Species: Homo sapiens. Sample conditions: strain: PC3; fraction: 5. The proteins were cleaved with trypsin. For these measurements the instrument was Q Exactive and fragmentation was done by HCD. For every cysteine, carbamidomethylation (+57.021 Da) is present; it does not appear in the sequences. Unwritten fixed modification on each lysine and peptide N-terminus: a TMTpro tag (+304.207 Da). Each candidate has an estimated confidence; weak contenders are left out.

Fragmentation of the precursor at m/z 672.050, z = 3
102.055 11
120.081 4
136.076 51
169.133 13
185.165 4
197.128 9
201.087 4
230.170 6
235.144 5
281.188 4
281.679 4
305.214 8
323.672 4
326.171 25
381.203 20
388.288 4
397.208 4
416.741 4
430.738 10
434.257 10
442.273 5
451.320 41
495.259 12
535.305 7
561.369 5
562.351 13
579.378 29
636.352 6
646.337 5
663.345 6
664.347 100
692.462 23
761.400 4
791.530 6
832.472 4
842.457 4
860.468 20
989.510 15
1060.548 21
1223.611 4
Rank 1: ETEPVEAYVIQK (confidence 99%)
Modified residues: only the fixed ones
Chemical formula: C79[13C]14H150N16[15N]4O28
Theoretical neutral mass: 2013.1280 Da
Matched intensity: 84%
Backbone bonds with an ion: 11 of 11
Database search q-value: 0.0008
Protein: Microtubule-associated protein 1B (MAP1B, P46821)
Taxon: Homo sapiens
Observed mass: 2013.128 Da
Residues the ladder does not order: none
Identified fragments: b(3) 664.347 | immonium Y 136.076 | y(1) 451.320 | y(2) 579.378 | int. EPV 326.171 | y(3) 692.462 | b(7) 1060.548 | b(5) 860.468 | b(6) 989.510 | y(2)-NH3 562.351 | int. PV-CO 169.133 | immonium E 102.055 | b(1) 434.257 | int. PV 197.128 | cleaved tag 305.214 | b(2) 535.305 | y(4) 791.530 | a(3) 636.352 | b(3)-H2O 646.337 | y(2)-H2O 561.369 | b(4) 761.400 | a(5) 832.472 | int. PVEA 397.208 | b(8) 1223.611 | b(5)-H2O 842.457 | y(2)-NH3 2+ 281.679 | int. EA 201.087